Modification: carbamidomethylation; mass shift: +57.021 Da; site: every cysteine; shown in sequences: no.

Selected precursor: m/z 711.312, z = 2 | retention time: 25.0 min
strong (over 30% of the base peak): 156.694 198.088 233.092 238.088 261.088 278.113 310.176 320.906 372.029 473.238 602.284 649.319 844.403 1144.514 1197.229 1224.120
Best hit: YNNGELEEYYK
Confidence in the match: high, 99%
Modified residues: none
Elemental formula: C64H88N14O23
Intensity explained: 51%
Backbone bonds with an ion: 5 of 10
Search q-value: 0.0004
Precursor neutral mass: 1420.609 Da
What each peak is: 310.176: y2, 473.238: y3, 602.284: y4, 844.403: y6, 1144.514: y9, 278.113: b2, 261.088: b2-NH3

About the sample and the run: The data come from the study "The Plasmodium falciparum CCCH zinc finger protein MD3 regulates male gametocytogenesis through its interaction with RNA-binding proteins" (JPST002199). Sample conditions: organism: Plasmodium falciparum. Digestion was done with trypsin. Fragmented using HCD.